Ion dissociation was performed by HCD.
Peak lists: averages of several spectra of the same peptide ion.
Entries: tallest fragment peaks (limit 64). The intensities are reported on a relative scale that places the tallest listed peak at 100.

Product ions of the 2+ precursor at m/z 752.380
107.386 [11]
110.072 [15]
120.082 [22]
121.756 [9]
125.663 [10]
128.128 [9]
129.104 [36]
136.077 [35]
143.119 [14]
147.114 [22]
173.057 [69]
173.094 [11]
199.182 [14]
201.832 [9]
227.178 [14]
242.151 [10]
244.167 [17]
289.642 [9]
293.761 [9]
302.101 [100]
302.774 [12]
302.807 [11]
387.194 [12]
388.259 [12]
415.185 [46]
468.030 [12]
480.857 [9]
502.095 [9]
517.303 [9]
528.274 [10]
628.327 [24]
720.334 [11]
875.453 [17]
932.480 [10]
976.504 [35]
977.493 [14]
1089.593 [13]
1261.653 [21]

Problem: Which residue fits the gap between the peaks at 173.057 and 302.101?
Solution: Peak-to-peak difference 129.044; matches glutamate (E), residue mass 129.043.

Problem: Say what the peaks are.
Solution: y1-H2O = 129.104, y1 = 147.114, b1 = 173.057, internal LL-CO = 199.182, internal LL = 227.178, internal LQ = 242.151, b2 = 302.101, a3 = 387.194, y3 = 388.259, b3 = 415.185, y4 = 517.303, b4 = 528.274, y7 = 875.453, y8 = 976.504, y8 iso1 = 977.493, y9 = 1089.593

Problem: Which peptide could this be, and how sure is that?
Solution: [+43.0058]-EELLTTQEELQK
Estimated probability: 99%
Competing matches: none found

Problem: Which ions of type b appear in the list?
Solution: b1, b2, b3 and b4.

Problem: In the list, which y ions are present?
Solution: y1, y3, y4, y7, y8 and y9.

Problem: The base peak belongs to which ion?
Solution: At m/z 302.101: b2, corresponding to the first 2 residues (EE), charge 1+.

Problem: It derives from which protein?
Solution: Transcription termination factor Rho (rho, P0AG30), residues 368 to 379.